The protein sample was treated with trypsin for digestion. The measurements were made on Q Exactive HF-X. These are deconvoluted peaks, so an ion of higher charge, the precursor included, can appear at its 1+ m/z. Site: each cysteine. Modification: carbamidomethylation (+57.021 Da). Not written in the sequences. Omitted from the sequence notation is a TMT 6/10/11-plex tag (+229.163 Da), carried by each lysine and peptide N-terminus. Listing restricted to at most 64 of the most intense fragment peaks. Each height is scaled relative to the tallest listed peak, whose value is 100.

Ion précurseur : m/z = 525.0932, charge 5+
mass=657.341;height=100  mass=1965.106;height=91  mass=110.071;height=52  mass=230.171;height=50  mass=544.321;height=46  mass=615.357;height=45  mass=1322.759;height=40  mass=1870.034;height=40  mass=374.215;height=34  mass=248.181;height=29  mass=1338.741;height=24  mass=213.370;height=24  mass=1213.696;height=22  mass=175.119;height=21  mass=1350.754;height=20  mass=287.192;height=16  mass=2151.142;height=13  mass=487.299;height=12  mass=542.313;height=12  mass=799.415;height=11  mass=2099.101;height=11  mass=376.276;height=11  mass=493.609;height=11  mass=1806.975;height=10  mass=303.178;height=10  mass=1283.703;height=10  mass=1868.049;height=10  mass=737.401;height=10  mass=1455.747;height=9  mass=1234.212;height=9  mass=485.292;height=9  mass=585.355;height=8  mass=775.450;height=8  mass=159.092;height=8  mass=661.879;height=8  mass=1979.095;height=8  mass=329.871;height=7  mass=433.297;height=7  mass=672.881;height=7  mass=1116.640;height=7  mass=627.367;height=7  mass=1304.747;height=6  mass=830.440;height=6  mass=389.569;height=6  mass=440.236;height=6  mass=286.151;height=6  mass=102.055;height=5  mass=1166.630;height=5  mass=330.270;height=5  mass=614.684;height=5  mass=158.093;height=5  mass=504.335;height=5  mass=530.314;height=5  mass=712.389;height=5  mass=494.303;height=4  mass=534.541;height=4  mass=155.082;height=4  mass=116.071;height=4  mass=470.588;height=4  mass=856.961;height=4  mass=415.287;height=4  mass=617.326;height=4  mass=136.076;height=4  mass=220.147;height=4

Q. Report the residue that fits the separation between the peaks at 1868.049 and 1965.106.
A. Here the gap is 97.057, a match for proline (P) with its residue mass of 97.053.

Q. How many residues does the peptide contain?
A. 21 residues long.

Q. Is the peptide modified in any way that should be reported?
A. Yes. Mods: deamidation on N9.

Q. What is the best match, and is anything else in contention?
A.
  GPTGDPGKN[+0.9840]GDKGHAGLAGAR [very strong]

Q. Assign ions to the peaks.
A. {"b5": 657.34, "y16": 1965.11, "immonium H": 110.07, "whole tag": 230.17, "y6": 544.32, "y7": 615.36, "b13": 1870.03, "y4": 374.22, "y12": 1338.74, "y1": 175.12, "b1": 287.19, "y5": 487.30, "b4": 542.31, "internal-PGKN[+0.9840]GD": 799.42, "y3": 303.18, "b9": 1283.70, "y15": 1868.05, "b11": 1455.75, "b3": 485.29, "internal-DPGK": 627.37, "y10+++": 389.57, "y3-NH3": 286.15, "y1-NH3": 158.09, "internal-GKN[+0.9840]": 530.31, "b16+++": 712.39, "internal-PG": 155.08, "internal-GK": 415.29}

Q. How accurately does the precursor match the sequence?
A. Error +0.2 ppm vs. calculated m/z 525.0931.

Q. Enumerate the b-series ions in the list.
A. b1, b3, b4, b5, b9, b11, b13 and b16.

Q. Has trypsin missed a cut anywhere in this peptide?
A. Total missed: 2 (after K8 and K12).